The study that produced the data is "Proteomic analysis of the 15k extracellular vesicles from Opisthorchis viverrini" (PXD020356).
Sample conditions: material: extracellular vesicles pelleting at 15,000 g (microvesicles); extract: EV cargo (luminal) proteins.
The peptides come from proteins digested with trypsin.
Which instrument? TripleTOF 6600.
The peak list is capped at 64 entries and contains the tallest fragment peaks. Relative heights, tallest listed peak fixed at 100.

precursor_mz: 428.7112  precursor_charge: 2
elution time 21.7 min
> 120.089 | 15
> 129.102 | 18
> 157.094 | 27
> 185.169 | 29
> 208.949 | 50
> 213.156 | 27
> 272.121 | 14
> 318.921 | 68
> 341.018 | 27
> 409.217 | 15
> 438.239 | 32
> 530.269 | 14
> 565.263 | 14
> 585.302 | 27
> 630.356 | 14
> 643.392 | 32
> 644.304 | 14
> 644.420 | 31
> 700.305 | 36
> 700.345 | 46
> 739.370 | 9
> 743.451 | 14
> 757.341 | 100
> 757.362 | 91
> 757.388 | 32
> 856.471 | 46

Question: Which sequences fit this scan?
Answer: VGDFGFSK
Reliability: secure

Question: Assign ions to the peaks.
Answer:
438.239: y4
585.302: y5
757.362: y7
157.094: b2
272.121: b3
129.102: a2

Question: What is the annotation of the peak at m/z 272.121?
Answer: The identity of the m/z 272.121 peak is b3: the first 3 residues (VGD), charge 1+.

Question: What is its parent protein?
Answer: non-specific serine/threonine protein kinase (T265_10649, A0A074Z5U3), residues 303 to 310 (not unique: other genes encoding it, 1).

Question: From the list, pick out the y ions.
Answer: y4, y5 and y7.